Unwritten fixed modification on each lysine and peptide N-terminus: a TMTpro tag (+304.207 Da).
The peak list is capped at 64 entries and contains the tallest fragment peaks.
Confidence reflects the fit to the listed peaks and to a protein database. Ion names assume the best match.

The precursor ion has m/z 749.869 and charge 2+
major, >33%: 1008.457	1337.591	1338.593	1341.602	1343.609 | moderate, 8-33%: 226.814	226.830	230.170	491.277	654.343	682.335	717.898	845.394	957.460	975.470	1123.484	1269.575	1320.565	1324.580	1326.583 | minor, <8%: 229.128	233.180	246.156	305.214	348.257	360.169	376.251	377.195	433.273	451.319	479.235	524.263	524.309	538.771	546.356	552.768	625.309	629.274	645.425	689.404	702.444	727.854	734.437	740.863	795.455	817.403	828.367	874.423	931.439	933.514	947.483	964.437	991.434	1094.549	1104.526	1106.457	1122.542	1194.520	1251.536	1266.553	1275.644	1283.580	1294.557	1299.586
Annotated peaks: y2+ +AR 246.156, y3+ +M 377.195, y4+ +F 524.263, y5+ +T 625.309, y6+ +G 682.335, y7+ +Y 845.394, y8+ +Y 1008.457, y9+ +D 1123.484, b1+ +A 376.251, b2+ +D 491.277, b3+ +Y 654.343, b4+ +Y 817.403, b5+ +G 874.423, b6+ +T 975.470, b7+ +F 1122.542, y2-NH3+ 229.128, y3-NH3+ 360.169, y7-NH3+ 828.367, y8-NH3+ 991.434, y9-NH3+ 1106.457, b6-H2O+ 957.460, b7-H2O+ 1104.526, a1+ 348.257, a7+ 1094.549, prec-H2O++ 740.863, whole tag 305.214
Sequences that fit:
#1 ADYYGTFMAR	99%
PTMs: only the fixed ones
Calculated mass: 1497.7247 Da
Organism: Bdellovibrio bacteriovorus
Precursor neutral mass: 1497.723 Da
Order taken from the database: A9-R10

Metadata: The material is from Bdellovibrio bacteriovorus HD100. Experimental condition: strain: HD100 and K-12 MG1655; material: cell pellet; genotype: wild type; medium: Ca/HEPES buffer. Protein digestion was performed with trypsin. Measurements were performed with Orbitrap Fusion Lumos as the instrument.